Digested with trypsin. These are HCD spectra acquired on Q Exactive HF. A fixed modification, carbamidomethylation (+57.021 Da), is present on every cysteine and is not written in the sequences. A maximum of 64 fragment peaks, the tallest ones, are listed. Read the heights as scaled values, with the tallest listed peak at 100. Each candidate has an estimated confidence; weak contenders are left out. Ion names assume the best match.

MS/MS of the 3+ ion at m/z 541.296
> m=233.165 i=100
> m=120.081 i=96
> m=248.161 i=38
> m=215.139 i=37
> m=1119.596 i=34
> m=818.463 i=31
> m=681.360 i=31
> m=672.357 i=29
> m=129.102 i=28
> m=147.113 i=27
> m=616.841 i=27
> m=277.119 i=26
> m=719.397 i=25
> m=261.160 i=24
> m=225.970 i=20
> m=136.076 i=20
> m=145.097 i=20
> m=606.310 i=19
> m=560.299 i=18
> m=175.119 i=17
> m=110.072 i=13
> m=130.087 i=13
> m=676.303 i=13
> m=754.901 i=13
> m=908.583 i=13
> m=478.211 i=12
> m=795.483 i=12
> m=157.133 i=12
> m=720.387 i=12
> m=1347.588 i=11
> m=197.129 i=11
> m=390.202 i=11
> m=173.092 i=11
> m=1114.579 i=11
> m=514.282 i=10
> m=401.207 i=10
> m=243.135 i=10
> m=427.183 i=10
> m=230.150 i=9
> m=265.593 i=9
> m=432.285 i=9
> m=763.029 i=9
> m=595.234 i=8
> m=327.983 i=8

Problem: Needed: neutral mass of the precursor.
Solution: Subtract 1.00728 from the m/z and multiply the result by 3: 1620.866 Da.

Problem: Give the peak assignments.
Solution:
147.113: y1 +K
248.161: y2 +T
478.211: y4 +DD
606.310: y5 +K
719.397: y6 +L
818.463: y7 +V
1119.596: y10 +SDV
560.299: y10++
616.841: y11++ +I
681.360: y12++ +E
754.901: y13++ +F
261.160: b2 +LF
390.202: b3 +E
129.102: y1-H2O
130.087: y1-NH3
230.150: y2-H2O
173.092: y3-H2O++
672.357: y12-H2O++
233.165: a2
215.139: int EI-CO
243.135: int EI
277.119: int FE
120.081: Imm-F

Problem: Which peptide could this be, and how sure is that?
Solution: {"LFEISDVVLKDDTK": "99%"}

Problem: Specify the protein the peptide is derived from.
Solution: Elongation factor 1-beta (FARSB, A0A2U9B664), residues 475 to 488.

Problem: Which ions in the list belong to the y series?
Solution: y1, y2, y4, y5, y6, y7, y10, y11, y12 and y13.

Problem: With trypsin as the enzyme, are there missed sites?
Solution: Total missed: 1 (after K10).